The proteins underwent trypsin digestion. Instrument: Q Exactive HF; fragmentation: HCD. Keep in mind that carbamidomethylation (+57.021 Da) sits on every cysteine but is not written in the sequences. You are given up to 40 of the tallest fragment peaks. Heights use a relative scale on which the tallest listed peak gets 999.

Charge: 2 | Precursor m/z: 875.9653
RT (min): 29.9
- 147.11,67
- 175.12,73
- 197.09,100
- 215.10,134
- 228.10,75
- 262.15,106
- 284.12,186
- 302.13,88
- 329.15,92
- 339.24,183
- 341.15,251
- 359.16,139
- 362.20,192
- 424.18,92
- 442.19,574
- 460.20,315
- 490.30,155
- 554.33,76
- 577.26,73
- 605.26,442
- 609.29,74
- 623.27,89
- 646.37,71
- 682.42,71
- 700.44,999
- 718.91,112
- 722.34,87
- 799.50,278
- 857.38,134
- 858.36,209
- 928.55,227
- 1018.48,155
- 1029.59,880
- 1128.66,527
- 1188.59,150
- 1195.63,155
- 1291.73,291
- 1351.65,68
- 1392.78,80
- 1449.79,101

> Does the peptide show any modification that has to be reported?
Yes. Present: acetylation on the N-terminus.

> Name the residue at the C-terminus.
Lysine, K.

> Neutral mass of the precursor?
1749.916 Da; that is (m/z − 1.00728) times 2.

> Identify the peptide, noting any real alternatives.
[+42.0106]-ATSGTYVTEVPLKGSAK
Certainty: confident

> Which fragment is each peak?
y7+ = 700.44; y10+ = 1029.59; b5-H2O+ = 442.19; y11+ = 1128.66; b6-H2O+ = 605.26; b5+ = 460.20; y12+ = 1291.73; y8+ = 799.50; b4-H2O+ = 341.15; y9+ = 928.55; y4+ = 362.20; b3-H2O+ = 284.12; int. PLK = 339.24; y5+ = 490.30; b4+ = 359.16; b2+ = 215.10; y14+ = 1449.79; b2-H2O+ = 197.09; b6+ = 623.27; b3+ = 302.13; b7+ = 722.34; y13+ = 1392.78; int. PLKGSA = 554.33; y12++ = 646.37; y7-H2O+ = 682.42; y1+ = 147.11

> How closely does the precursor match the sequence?
Error +0.7 ppm vs. calculated m/z 875.9647.

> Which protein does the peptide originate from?
(thale cress) hypothetical protein (At1g14950, A0A178W9B3), residues 2 to 18; the same sequence is also encoded elsewhere (other genes: 1).

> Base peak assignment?
Peak m/z 700.44 -> y7+: the last 7 residues (PLKGSAK), charge 1+.

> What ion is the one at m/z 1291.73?
Assignment for m/z 1291.73: y12+, i.e. the last 12 residues (YVTEVPLKGSAK), charge 1+.